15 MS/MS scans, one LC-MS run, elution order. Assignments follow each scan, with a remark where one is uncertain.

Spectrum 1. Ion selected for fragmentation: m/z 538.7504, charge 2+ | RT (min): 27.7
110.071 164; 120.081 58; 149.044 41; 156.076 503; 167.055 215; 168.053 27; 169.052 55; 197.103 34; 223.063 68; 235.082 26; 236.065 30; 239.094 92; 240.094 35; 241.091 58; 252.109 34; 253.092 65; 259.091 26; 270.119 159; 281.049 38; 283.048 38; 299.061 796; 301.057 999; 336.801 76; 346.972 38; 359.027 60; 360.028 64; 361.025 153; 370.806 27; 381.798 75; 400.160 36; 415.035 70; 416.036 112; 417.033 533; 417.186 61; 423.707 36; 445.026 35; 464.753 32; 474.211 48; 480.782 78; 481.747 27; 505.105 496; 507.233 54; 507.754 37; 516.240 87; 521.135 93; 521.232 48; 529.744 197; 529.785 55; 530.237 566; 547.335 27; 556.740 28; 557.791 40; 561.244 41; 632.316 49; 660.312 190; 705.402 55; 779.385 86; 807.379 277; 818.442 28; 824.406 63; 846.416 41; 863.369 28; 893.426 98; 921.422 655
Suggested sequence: GRMESVFNH - 99%
Assigned peaks:
H immonium	110.071
F immonium	120.081
y1	156.076
b2-NH3	197.103
y2-H2O	252.109
y2-NH3	253.092
y2	270.119
y3-NH3	400.160
y3	417.186
b4	474.211
precursor-H2O++	529.744
precursor-NH3++	530.237
b5	561.244
a6	632.316
b6	660.312
a7	779.385
b7	807.379
y7	863.369
a8	893.426
b8	921.422

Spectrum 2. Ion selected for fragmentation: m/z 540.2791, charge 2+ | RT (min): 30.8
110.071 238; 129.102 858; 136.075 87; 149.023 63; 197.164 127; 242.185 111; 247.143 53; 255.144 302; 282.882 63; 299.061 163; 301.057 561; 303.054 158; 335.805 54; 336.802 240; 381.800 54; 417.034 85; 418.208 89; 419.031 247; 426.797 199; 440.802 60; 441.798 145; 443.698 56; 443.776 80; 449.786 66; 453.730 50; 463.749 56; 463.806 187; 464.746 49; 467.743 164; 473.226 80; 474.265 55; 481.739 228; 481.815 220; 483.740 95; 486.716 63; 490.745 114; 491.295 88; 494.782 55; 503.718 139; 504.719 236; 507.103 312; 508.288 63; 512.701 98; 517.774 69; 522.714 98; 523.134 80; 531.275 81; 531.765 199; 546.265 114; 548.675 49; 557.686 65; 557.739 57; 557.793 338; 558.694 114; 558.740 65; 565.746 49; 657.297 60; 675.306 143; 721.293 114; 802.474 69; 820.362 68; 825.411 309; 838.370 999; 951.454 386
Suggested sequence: KIYEGAYHV - 99%
Assigned peaks:
H immonium	110.071
Y immonium	136.075
b2	242.185
y2	255.144
y3	418.208
b8-NH3++	473.226
b8++	481.739
precursor-H2O++	531.275
precursor-NH3++	531.765
y5	546.265
y6-H2O	657.297
y6	675.306
y7-H2O	820.362
b7	825.411
y7	838.370
y8	951.454

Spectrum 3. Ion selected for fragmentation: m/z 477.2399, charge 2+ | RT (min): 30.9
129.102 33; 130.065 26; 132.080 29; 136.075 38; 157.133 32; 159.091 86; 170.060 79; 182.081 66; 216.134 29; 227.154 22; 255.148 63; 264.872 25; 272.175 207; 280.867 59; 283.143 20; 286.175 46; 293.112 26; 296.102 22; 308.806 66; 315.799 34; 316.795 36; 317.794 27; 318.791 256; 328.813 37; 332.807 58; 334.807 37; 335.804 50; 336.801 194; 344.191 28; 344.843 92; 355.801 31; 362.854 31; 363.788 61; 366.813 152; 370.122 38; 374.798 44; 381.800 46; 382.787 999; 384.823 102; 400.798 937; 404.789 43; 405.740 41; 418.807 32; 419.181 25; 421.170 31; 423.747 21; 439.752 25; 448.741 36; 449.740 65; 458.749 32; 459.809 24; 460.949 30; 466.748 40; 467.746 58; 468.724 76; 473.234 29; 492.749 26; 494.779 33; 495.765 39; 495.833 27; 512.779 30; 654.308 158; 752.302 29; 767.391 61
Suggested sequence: WLSAVSQY - 90%
Assigned peaks:
Y immonium	136.075
W immonium	159.091
y1	182.081
a2	272.175
y2-NH3	293.112
precursor-NH3++	468.724
y6	654.308
y7	767.391

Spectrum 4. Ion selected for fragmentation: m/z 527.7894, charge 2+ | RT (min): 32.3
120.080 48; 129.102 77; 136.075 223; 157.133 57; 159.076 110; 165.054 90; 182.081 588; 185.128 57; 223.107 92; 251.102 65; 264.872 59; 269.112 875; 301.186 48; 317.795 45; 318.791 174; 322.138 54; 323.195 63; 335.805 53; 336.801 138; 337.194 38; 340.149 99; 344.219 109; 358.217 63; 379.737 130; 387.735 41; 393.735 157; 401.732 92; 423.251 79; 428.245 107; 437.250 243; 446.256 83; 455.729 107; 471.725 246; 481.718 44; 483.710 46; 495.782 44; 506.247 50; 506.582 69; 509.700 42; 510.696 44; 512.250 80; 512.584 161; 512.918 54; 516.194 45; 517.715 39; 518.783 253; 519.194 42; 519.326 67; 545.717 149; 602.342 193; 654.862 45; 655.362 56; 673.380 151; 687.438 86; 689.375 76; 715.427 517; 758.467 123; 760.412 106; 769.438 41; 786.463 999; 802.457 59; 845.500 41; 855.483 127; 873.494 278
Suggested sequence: KRMSVLASY - 99%
Assigned peaks:
Y immonium	136.075
internal LA-CO	157.133
internal AS	159.076
y1	182.081
internal LA	185.128
y2-H2O	251.102
y2	269.112
y3-H2O	322.138
y3	340.149
b6++	358.217
b7++	393.735
b8-H2O++	428.245
b8++	437.250
precursor-H2O++	518.783
b5	602.342
b6	715.427
a7	758.467
b7-NH3	769.438
b7	786.463
a8	845.500
b8-H2O	855.483
b8	873.494

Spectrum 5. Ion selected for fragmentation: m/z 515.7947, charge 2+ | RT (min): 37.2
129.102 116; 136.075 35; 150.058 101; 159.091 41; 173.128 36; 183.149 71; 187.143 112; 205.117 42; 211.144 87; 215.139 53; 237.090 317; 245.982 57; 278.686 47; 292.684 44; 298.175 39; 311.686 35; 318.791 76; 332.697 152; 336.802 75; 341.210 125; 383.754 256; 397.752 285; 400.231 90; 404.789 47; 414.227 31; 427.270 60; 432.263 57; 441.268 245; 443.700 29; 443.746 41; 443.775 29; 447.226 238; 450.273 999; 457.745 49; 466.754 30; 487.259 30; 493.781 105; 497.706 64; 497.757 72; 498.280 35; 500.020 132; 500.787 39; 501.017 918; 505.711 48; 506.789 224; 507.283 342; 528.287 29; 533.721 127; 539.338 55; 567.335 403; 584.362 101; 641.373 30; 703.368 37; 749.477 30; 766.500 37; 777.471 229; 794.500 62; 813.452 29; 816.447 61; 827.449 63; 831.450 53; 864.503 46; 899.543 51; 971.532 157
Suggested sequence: RRTGIPISM - 99%
Assigned peaks:
y1	150.058
y2	237.090
b5++	292.684
internal PIS	298.175
b6-NH3++	332.697
b6++	341.210
b7++	397.752
b8-H2O++	432.263
b8++	441.268
y4	447.226
precursor-H2O++	506.789
precursor-NH3++	507.283
b5-NH3	567.335
b5	584.362
a7	766.500
b7-NH3	777.471
b7	794.500
b8-NH3	864.503

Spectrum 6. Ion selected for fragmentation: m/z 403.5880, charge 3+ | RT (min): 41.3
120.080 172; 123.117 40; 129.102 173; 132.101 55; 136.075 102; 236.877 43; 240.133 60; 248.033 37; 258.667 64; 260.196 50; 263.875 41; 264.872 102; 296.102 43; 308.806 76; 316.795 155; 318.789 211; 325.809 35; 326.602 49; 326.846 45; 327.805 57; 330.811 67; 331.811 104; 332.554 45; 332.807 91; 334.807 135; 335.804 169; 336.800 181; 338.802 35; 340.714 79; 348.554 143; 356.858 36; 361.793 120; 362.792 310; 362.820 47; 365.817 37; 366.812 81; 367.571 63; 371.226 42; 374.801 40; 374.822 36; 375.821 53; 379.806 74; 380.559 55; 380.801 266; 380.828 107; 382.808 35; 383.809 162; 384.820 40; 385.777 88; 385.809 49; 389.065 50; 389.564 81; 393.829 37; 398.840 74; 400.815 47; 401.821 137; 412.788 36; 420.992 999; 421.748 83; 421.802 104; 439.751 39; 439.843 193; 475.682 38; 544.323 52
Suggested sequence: KRYLFIQKL - 80% or none of these - 20%
Assigned peaks:
F immonium	120.080
y1	132.101
Y immonium	136.075
y2	260.196
y3-NH3	371.226
b4-NH3	544.323

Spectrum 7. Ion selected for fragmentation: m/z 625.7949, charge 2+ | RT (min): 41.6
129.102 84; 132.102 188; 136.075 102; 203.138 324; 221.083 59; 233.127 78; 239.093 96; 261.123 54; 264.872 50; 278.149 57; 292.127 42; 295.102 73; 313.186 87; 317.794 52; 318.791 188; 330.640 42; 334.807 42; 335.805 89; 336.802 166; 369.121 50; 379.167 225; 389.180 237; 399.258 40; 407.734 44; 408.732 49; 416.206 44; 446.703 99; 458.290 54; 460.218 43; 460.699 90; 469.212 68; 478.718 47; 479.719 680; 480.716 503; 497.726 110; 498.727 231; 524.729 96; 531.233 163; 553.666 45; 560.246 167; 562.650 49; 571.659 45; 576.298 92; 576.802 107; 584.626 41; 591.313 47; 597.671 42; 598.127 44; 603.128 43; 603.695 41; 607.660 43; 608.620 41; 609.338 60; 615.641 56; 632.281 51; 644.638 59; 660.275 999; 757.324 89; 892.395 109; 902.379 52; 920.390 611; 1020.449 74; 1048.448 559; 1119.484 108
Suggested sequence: RMQDEPYQAL - 99%
Assigned peaks:
y1	132.102
Y immonium	136.075
y2	203.138
internal PY-CO	233.127
internal PY	261.123
internal YQ	292.127
y3-H2O	313.186
b5++	330.640
b6++	379.167
internal PYQ	389.180
b3	416.206
internal PYQA	460.218
b7++	460.699
b8++	524.729
b4	531.233
b9++	560.246
y5	591.313
a5	632.281
b5	660.275
b6	757.324
a7	892.395
b7-H2O	902.379
b7	920.390
a8	1020.449
b8	1048.448
b9	1119.484

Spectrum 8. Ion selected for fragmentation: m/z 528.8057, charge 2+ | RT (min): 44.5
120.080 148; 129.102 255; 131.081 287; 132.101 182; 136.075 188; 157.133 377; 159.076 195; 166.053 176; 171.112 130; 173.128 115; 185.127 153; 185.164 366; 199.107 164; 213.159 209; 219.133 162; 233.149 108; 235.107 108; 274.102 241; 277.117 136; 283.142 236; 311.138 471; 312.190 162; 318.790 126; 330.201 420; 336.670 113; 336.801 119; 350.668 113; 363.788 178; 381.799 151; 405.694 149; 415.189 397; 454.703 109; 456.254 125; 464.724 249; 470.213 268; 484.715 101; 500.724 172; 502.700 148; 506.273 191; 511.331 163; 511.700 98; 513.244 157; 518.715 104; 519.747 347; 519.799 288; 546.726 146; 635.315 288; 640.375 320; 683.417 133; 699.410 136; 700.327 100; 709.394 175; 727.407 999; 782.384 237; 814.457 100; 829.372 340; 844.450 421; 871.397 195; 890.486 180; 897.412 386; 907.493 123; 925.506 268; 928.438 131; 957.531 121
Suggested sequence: RLIQESPTL - 90% or VIANKNTPSL - 5%
Different peptides fit this precursor.
Assigned peaks (first sequence):
y1	132.101
y2	233.149
y3-H2O	312.190
y3	330.201
b4	511.331
precursor-H2O++	519.799
b5	640.375
a6	699.410
b6-H2O	709.394
b6	727.407
b8-H2O	907.493
b8	925.506

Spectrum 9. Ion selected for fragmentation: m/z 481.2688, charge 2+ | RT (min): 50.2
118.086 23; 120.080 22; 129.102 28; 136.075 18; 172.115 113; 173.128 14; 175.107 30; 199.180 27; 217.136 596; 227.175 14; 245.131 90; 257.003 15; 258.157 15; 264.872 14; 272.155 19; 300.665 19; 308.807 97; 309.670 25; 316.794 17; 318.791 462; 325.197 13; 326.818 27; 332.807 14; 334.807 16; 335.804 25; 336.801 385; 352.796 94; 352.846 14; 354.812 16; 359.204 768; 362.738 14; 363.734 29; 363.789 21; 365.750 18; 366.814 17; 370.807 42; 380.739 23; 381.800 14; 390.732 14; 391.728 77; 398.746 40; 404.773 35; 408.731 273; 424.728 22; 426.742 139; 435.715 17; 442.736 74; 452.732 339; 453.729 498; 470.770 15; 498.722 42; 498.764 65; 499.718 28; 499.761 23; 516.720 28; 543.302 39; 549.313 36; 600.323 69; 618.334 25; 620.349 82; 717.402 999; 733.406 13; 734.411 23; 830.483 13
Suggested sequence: MIPARFAGV - 98%
Assigned peaks:
y1	118.086
F immonium	120.080
y2	175.107
a2	217.136
b2	245.131
internal PAR	325.197
y7++	359.204
internal PARFA	543.302
y5	549.313
internal PARFAG	600.323
y6	620.349
y7	717.402
y8	830.483

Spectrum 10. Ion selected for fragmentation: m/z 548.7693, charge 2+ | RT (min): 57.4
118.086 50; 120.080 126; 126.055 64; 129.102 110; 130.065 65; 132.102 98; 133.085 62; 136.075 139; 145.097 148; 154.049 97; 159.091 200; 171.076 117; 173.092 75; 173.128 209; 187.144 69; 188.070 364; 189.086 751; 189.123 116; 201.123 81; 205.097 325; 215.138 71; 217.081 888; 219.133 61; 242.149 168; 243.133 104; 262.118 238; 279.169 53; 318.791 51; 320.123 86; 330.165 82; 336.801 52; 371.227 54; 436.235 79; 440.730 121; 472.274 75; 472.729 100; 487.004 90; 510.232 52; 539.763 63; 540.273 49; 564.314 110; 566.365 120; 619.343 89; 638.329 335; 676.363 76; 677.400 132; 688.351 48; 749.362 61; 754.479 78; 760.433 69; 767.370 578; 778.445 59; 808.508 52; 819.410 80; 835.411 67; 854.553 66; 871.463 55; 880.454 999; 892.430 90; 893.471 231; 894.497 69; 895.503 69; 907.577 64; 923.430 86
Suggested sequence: SELEKTFGW - 99%
Assigned peaks:
F immonium	120.080
W immonium	159.091
a2	189.086
y1	205.097
internal EL-CO	215.138
b2	217.081
internal EL	243.133
y2	262.118
b3	330.165
internal LEK	371.227
y7++	440.730
internal LEKT	472.274
y4	510.232
precursor-H2O++	539.763
y5	638.329
b6	688.351
y6-H2O	749.362
y6	767.370
b7	835.411
y7	880.454
b8	892.430

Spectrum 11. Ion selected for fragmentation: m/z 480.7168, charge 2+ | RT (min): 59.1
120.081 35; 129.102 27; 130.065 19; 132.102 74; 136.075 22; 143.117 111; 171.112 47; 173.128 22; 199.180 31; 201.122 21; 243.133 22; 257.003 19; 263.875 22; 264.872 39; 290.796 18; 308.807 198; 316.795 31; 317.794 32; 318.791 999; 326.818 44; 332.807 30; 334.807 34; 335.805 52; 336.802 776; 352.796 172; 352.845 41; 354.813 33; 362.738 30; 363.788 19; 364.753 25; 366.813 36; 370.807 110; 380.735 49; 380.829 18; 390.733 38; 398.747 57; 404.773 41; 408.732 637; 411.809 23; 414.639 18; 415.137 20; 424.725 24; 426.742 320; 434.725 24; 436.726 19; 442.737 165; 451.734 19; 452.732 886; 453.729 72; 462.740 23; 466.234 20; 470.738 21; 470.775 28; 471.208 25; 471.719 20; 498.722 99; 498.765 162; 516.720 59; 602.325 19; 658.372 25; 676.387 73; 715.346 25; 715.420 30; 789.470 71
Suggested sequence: DENDAGNLI - 45% or none of these - 55%
Assigned peaks:
y1	132.102
precursor-H2O++	471.719
y6	602.325

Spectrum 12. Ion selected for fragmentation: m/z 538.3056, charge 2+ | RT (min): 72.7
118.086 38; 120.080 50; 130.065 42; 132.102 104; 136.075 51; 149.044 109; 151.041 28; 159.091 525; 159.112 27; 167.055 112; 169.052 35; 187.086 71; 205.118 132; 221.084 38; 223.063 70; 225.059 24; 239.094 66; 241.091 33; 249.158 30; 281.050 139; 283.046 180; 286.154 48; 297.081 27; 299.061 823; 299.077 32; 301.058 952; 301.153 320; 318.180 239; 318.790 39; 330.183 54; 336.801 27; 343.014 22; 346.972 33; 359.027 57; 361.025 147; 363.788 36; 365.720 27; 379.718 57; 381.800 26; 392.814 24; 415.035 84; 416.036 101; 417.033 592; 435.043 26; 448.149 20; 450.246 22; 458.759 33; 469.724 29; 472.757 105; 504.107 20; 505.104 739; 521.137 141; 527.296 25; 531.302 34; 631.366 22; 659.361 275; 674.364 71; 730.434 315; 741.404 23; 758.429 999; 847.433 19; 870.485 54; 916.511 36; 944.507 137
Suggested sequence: GRLGFQVWL - 99%
Assigned peaks:
F immonium	120.080
y1	132.102
W immonium	159.091
y2	318.180
b6++	330.183
b7++	379.718
b8++	472.757
y4-H2O	527.296
b5	531.302
a6	631.366
b6	659.361
a7	730.434
b7-NH3	741.404
b7	758.429
a8	916.511
b8	944.507

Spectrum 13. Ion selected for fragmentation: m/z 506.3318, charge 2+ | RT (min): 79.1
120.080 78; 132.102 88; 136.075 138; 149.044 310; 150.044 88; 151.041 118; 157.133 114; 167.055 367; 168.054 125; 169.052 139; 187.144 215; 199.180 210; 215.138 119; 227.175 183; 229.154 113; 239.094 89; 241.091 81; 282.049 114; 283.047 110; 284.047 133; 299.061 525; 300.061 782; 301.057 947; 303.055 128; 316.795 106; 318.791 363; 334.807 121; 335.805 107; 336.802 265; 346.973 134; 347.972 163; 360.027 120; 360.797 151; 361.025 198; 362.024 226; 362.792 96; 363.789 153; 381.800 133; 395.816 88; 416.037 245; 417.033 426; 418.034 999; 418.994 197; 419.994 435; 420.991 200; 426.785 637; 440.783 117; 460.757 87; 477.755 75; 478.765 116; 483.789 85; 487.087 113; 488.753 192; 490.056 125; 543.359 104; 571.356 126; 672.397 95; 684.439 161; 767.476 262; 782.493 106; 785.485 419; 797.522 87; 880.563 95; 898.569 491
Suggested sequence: LLTPVSRIL - 45% or ILLEAARII - 30% or LLLEALARL - 10% or none of these - 15%
Different peptides fit this precursor.
Assigned peaks (first sequence):
y1	132.102
a2	199.180
b2	227.175
b8++	440.783
y6	684.439
b7	767.476
y7	785.485
b8	880.563
y8	898.569

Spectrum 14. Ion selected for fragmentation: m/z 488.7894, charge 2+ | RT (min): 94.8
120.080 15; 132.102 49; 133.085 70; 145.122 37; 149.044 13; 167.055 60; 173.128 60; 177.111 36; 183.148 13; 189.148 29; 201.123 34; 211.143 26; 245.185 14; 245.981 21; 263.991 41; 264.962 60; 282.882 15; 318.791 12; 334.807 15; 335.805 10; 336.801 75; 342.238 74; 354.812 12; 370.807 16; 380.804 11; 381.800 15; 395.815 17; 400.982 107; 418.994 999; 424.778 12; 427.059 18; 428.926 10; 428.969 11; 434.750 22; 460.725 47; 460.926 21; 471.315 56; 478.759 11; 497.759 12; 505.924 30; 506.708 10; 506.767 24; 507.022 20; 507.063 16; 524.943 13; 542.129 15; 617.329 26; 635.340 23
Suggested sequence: SLISSFPLL - 80% or ITTATFPIL - 10%
Different peptides fit this precursor.
Assigned peaks (first sequence):
F immonium	120.080
y1	132.102
a2	173.128
b2	201.123
y2	245.185
y3	342.238
b6-H2O	617.329
b6	635.340

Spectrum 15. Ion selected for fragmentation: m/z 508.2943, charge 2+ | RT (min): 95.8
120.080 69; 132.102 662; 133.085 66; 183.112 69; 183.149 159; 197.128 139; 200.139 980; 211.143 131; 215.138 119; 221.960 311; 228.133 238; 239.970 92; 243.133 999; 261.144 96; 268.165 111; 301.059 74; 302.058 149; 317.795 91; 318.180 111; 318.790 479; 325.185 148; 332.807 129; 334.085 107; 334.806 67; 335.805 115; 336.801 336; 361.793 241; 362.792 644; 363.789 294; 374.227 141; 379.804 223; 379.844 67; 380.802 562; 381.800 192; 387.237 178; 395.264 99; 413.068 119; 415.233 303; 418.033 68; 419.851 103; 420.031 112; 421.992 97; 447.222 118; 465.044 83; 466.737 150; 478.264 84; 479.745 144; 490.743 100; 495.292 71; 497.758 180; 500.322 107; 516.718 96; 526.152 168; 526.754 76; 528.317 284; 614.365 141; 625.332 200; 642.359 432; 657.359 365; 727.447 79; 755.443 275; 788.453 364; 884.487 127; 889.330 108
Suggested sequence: NLPIGFLEL - 99%
Assigned peaks:
F immonium	120.080
y1	132.102
a2	200.139
b2	228.133
y2-H2O	243.133
y2	261.144
internal PIG	268.165
internal IGF	318.180
b3	325.185
y3	374.227
internal PIGF	415.233
internal GFLE	447.222
b5-NH3	478.264
b5	495.292
internal PIGFL	528.317
a6	614.365
b6-NH3	625.332
b6	642.359
internal PIGFLE	657.359
a7	727.447
b7	755.443
y7	788.453
b8	884.487

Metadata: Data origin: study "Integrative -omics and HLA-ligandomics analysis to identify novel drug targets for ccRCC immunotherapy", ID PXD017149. Sample source (organism): Homo sapiens. HLA ligandomics of clear cell renal cell carcinoma tumors, paired non-tumor kidney tissue and benign tissues was used to find tumor-exclusive HLA-presented peptides. These were intersected with ccRCC-enriched pathway genes from transcriptomics to propose immunotherapy targets. Experimental condition: material: tumor tissue; clinical group: clear cell renal cell carcinoma; extract: HLA class I peptides (W6/32 immunoprecipitation). The analysis was done without digesting the sample with a protease. The instrument in this experiment was LTQ Orbitrap; ions were fragmented by HCD.